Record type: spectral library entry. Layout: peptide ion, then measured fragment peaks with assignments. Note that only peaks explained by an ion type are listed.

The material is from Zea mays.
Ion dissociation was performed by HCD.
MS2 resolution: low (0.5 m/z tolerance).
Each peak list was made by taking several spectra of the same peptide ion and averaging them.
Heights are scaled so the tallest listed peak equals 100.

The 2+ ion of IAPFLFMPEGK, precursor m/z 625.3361
185.17 30 b2
204.19 34 y2
616.46 5 precursor-H2O 2+
708.42 73 y6
803.52 3 y7-H2O
821.51 100 y7
968.60 53 y8
1029.67 7 b9-NH3
P(correct): 99%